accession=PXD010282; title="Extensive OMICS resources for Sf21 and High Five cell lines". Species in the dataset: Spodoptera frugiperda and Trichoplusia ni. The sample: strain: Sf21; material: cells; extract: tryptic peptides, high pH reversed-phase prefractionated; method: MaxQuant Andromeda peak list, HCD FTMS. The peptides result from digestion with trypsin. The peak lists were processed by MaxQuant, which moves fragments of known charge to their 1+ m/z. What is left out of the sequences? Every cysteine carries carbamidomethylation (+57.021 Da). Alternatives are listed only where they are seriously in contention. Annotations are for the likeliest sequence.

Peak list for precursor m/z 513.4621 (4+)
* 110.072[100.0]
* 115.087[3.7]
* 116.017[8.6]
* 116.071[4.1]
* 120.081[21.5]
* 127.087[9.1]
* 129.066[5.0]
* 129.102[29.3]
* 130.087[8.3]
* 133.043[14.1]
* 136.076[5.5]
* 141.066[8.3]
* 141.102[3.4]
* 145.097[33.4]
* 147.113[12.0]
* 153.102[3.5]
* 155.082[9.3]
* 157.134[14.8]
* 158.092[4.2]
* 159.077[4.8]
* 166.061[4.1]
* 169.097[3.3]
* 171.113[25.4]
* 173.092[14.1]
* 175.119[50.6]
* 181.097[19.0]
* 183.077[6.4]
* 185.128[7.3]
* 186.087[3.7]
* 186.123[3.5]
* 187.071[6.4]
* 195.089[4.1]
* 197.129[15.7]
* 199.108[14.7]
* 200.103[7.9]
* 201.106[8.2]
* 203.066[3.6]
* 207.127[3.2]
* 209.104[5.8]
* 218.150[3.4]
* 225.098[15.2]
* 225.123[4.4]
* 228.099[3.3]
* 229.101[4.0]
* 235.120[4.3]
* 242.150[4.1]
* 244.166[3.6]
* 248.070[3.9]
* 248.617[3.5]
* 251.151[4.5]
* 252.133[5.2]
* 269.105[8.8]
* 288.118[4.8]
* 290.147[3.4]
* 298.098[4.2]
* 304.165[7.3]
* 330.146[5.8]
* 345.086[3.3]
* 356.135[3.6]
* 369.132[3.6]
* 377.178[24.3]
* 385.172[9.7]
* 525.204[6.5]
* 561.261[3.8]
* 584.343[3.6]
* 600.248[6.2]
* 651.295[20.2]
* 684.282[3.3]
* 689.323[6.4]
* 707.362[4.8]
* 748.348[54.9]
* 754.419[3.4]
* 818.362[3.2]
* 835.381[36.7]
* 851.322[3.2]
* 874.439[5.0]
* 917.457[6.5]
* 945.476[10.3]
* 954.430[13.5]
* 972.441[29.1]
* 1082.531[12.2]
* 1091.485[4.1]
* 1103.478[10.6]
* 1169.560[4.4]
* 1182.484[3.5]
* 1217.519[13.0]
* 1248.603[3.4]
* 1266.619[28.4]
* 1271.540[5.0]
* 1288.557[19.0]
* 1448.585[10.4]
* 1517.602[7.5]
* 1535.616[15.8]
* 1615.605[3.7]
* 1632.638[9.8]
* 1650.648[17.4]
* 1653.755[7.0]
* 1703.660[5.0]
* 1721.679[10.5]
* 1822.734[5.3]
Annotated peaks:
175.119 → y1
290.147 → y2
377.178 → y3
651.295 → y5
748.348 → y6
835.381 → y7
972.441 → y8
1103.478 → y9
1217.519 → y10
1288.557 → y11
1448.585 → y12
1535.616 → y13
1650.648 → y14
1721.679 → y15
1822.734 → y16
229.101 → b2
330.146 → b3
158.092 → y1-NH3
248.617 → y4-H2O^2
818.362 → y7-NH3
954.430 → y8-H2O
1271.540 → y11-NH3
1517.602 → y13-H2O
1632.638 → y14-H2O
1703.660 → y15-H2O
201.106 → a2
684.282 → parent^3
145.097 → TA-CO internal
155.082 → TA-H2O internal
159.077 → AD-CO internal
171.113 → PT-CO internal
173.092 → TA internal
181.097 → PT-H2O internal
186.087 → AN internal
187.071 → AD internal
199.108 → PT internal
203.066 → DS internal
225.098 → HS internal
235.120 → PH internal
248.070 → SC internal
269.105 → MH internal
288.118 → TAD internal
356.135 → MHS internal
385.172 → PTAD internal
110.072 → immonium H
133.043 → immonium C(cam)
ID: MPTADSCANMHSPHHSDR
How sure: very high
Calculated monoisotopic mass: 2049.8204 Da
Explained intensity: 65%